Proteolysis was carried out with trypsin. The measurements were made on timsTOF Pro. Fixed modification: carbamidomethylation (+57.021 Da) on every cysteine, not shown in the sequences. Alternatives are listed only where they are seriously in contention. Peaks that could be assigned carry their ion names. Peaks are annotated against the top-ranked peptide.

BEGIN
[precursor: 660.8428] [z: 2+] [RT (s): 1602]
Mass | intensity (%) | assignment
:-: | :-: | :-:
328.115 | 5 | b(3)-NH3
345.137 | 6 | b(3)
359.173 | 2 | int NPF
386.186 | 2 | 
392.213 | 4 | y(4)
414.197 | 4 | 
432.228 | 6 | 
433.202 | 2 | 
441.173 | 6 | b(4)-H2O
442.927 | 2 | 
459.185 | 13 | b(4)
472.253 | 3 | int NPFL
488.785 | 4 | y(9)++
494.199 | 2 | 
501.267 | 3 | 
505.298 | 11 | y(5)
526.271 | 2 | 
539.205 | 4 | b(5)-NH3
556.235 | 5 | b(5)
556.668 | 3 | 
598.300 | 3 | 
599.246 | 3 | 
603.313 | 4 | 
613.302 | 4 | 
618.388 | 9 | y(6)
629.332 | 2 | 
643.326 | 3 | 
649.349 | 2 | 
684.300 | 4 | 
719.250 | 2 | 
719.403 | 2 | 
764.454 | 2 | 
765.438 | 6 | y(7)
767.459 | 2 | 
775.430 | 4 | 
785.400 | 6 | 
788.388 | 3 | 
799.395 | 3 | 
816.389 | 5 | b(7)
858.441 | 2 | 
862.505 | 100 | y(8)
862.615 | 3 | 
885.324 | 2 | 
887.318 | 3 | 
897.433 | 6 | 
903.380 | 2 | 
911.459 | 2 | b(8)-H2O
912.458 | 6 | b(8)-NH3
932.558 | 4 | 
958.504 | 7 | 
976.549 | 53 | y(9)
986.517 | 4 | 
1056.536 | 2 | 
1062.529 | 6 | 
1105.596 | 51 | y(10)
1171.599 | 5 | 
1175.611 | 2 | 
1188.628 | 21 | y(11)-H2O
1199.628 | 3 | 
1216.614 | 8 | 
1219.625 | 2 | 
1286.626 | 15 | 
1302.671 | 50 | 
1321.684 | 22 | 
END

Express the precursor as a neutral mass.
With 1.00728 as the proton mass, (m/z − 1.00728) × 2 = 1319.671 Da.

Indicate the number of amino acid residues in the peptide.
Peptide length = 12 residues.

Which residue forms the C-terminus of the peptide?
That is lysine (K).

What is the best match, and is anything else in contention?
NTENPFLLSGTK (0.99)